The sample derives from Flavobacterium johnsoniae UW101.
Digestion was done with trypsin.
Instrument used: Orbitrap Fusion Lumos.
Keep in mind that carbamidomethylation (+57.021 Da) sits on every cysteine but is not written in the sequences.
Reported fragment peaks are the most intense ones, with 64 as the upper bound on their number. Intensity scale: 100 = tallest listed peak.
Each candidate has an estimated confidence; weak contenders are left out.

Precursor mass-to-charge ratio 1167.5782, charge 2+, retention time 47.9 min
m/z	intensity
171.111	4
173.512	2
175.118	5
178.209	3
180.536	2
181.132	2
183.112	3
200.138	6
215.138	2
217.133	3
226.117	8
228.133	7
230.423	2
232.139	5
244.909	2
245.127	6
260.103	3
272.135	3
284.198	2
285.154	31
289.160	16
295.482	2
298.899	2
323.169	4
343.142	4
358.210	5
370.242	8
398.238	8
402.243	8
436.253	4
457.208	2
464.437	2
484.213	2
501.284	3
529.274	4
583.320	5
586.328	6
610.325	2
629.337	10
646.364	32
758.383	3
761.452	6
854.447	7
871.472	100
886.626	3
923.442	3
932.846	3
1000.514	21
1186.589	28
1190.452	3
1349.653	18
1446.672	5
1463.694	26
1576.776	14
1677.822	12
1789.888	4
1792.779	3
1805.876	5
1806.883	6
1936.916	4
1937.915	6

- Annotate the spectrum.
  b(8) (871.472), y(6) (646.364), b(3) (285.154), y(10) (1186.589), b(12) (1463.694), y(9) (1000.514), y(11) (1349.653), y(3) (289.160), y(13) (1576.776), y(14) (1677.822), y(6)-NH3 (629.337), a(4) (370.242), y(4) (402.243), b(4) (398.238), PQ internal (226.117), LN internal (228.133), b(8)-NH3 (854.447), PF internal (245.127), LN-CO internal (200.138), y(15) 13C (1806.883), y(16) 13C (1937.915), PFL internal (358.210), y(1) (175.118), y(2) (232.139), b(12)-NH3 (1446.672), y(15) (1805.876), PQPFL internal (583.320), y(16) (1936.916), b(2) (171.111), PQP internal (323.169), b(5) (529.274), PF-CO internal (217.133), MQ internal (260.103), b(7) (758.383), y(3)-NH3 (272.135), a(5) (501.284), TL internal (215.138)

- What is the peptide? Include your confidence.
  {"GLNIMQTLNYWEPQPFLGGR": "firm, 99%"}